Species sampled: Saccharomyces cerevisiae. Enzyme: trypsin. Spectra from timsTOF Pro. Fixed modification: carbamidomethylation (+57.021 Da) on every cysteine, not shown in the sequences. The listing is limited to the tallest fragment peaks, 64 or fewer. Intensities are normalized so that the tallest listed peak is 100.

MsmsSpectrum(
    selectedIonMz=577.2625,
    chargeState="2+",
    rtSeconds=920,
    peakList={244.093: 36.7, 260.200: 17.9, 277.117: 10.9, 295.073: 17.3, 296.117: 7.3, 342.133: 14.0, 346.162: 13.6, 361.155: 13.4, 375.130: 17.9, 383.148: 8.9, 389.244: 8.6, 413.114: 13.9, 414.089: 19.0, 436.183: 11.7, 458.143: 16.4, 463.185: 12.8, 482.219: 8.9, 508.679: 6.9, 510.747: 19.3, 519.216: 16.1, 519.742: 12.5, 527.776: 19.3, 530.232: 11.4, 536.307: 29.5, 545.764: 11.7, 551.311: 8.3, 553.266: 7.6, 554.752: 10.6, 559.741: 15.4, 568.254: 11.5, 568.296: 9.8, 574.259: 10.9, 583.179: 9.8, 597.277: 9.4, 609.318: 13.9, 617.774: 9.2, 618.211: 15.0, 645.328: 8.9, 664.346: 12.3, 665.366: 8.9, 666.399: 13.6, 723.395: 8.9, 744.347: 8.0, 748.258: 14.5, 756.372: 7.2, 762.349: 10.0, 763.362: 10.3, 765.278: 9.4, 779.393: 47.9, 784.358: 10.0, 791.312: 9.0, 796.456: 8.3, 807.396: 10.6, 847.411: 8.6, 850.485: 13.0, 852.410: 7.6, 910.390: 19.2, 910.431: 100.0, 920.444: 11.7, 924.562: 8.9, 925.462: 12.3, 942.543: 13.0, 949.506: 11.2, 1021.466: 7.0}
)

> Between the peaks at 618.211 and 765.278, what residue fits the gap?
Gap: 147.067 | Match: phenylalanine (F) | Residue mass: 147.068

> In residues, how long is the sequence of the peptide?
9 amino acid residues.

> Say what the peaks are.
910.431 = y7+; 779.393 = y6+; 244.093 = b2+; 536.307 = y4+; 510.747 = y8-H2O++; 260.200 = y2+; 375.130 = b3+; 618.211 = b5+; 748.258 = b6-NH3+; 519.742 = y8++; 568.254 = precursor-H2O++; 765.278 = b6+; 389.244 = y3+; 1021.466 = y8-NH3+

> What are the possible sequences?
DQMDQFELK
Probability correct: 99%
Alternatives: nothing close

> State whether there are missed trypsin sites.
None present.